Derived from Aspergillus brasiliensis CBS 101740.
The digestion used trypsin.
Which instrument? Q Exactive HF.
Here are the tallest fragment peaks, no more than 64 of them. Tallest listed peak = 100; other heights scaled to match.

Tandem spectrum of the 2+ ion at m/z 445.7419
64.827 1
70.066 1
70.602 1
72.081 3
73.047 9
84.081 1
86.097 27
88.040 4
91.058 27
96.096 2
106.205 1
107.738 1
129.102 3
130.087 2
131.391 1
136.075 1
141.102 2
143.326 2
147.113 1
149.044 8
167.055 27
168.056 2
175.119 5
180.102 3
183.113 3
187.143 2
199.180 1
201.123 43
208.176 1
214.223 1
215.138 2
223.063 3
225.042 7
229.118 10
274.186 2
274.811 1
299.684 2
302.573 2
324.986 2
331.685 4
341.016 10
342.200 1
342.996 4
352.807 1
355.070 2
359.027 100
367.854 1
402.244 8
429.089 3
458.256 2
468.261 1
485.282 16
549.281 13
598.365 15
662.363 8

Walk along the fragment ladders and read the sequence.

The neutral mass calculated from the precursor m/z 445.7419 and charge 2+ is 889.469 Da.

y series, C-terminal end first, starting from the mass of water plus a proton (19.018):
y1 175.119: +156.101 = R
y2 274.186: +99.067 = V
y3 402.244: +128.058 = Q
y4 549.281: +147.037 = M(+15.99)
y5 662.363: +113.082 = L/I
Delta (MH+ - last y): 228.11 = a gap that fits D + L/I, or E + V (order open)

b series (read from the N-terminus; start 1.007, a proton):
b2 229.118: +228.111 = a gap that fits D + L/I, or E + V, or M + P (order open)
b3 342.200: +113.082 = L/I

Putting the steps together: [228.111 Da]LM[Oxidation]QVR. This is not a full sequence. I and L are not distinguished.

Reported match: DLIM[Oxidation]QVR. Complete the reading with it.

- DL: calculated 228.111, observed 228.111
The peptide's calculated mass is 889.469 Da.

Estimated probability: 99%
Labelled peaks:
175.119	y1
274.186	y2
402.244	y3
549.281	y4
662.363	y5
331.685	y5^2+
229.118	b2
342.200	b3
485.282	y4-64
598.365	y5-64
299.684	y5-64^2+
88.040	a1
201.123	a2
72.081	imm. V
86.097	imm. L/I